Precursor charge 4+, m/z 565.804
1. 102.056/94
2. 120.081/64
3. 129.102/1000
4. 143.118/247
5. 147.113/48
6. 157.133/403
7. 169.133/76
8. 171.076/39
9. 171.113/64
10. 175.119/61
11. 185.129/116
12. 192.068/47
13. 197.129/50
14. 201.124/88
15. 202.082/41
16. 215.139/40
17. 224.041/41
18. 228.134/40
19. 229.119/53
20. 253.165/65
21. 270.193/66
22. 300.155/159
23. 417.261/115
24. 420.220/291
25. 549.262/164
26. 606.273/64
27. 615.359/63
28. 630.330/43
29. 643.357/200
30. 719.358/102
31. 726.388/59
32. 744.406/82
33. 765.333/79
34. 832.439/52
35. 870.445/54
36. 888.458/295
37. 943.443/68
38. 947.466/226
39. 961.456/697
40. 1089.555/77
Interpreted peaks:
| m/z | ion |
|---|---|
| 102.056 | Imm-E |
| 120.081 | Imm-F |
| 143.118 | internal-GI-CO |
| 169.133 | internal-PV-CO |
| 171.113 | internal-GI |
| 175.119 | y1 |
| 197.129 | internal-PV |
| 228.134 | internal-GIG |
| 253.165 | b2-NH3 |
| 270.193 | b2 |
| 417.261 | b3 |
| 420.220 | y4 |
| 549.262 | y5 |
| 615.359 | a5 |
| 630.330 | y12++ |
| 643.357 | b5 |
| 726.388 | b6-H2O |
| 744.406 | b6 |
| 765.333 | y7 |
| 870.445 | b8-H2O |
| 888.458 | b8 |
| 943.443 | y9-H2O |
| 961.456 | y9 |
| 1089.555 | y10 |
Suggested sequence: IRFPETSGIGIKPVSEEGTSR
Probability: 99%
Molecular formula: C98H162N28O33
Calculated mass: 2259.1859 Da
Explained intensity: 55%
Bonds covered: 12 of 20
Species: Bacillus subtilis
Measured neutral mass: 2259.187 Da

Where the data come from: Sample species: Bacillus subtilis subsp. subtilis str. 168. Conditions of this sample: strain: 168. Digestion of the proteins employed trypsin. Data were collected on Q Exactive.